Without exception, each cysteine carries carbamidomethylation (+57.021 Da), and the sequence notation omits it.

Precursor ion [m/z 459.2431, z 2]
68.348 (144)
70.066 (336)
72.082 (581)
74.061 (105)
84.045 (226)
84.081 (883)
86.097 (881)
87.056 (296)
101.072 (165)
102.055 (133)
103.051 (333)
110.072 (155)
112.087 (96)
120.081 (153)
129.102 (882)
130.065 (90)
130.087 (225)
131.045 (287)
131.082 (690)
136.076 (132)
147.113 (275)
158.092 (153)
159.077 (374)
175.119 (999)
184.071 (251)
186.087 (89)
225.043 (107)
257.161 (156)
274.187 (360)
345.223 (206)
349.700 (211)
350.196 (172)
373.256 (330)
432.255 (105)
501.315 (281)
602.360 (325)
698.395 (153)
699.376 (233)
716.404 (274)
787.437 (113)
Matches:
1. (carb)-SANTQVVR	almost certain
PTMs: carbamylation on the N-terminus | Molecular formula: C36H64N14O14 | Intensity explained: 52% | Backbone bonds with an ion: 7 of 7 | Protein match: Rho GTPase-activating protein 1 (ARHGAP1, Q07960) | Neutral mass: 916.472 Da | Residues the ladder does not order: none
Peak labels:
imm V	72.082
imm T	74.061
imm Q-NH3	84.045
imm N	87.056
imm Q	101.072
a1+	103.051
imm R-NH3	112.087
b1+	131.045
y1-NH3+	158.092
y1+	175.119
b2-H2O+	184.071
internal AN	186.087
y2-NH3+	257.161
y2+	274.187
y6-H2O++	349.700
y6-NH3++	350.196
y3+	373.256
y4+	501.315
y5+	602.360
y6-H2O+	698.395
y6-NH3+	699.376
y6+	716.404
y7+	787.437

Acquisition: The analysed material came from Homo sapiens. Sample details: material: lung tissue; clinical group: lung squamous cell carcinoma tumor; method: label-free LC-MS/MS, Q Exactive, basic reversed-phase fractionation; fraction: bRPLC fraction 08. Proteolytic enzyme: trypsin. Acquired with HCD fragmentation.